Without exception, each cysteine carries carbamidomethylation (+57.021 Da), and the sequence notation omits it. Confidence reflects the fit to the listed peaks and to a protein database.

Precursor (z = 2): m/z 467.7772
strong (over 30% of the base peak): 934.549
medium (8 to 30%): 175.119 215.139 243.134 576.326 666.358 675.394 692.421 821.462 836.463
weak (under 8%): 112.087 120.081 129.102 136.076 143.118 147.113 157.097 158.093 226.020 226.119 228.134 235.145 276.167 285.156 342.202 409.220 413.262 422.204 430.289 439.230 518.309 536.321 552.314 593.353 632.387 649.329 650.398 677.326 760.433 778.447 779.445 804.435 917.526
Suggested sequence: LEVYVRR (confident)
Elemental formula: C42H71N13O11; Precursor error: +0.3 ppm; Matched intensity: 73%; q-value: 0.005; Cleavage: one end was not made by the enzyme; Residues whose order the peaks leave open: V5-R6
Peak assignments:
m/z 112.087: imm(R-NH3)
m/z 136.076: imm(Y)
m/z 158.093: y1-NH3
m/z 175.119: y1
m/z 215.139: a2
m/z 243.134: b2
m/z 342.202: b3
m/z 413.262: y3-NH3
m/z 430.289: y3
m/z 518.309: int(VYVR)
m/z 576.326: y4-NH3
m/z 593.353: y4
m/z 675.394: y5-NH3
m/z 692.421: y5
m/z 760.433: b6
m/z 804.435: y6-NH3
m/z 821.462: y6
m/z 934.549: precursor

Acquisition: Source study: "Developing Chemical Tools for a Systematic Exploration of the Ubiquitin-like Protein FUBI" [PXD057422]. Species: Homo sapiens. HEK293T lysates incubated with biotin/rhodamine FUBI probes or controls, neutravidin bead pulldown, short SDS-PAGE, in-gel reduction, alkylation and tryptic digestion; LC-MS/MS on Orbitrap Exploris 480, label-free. Recorded for this sample: strain: HEK293T; material: cell lysate pulldown; extract: neutravidin affinity pulldown. enzyme=trypsin. Instrument | Orbitrap Exploris 480. Fragment m/z values are singly charged equivalents where a charge could be assigned, and as recorded otherwise.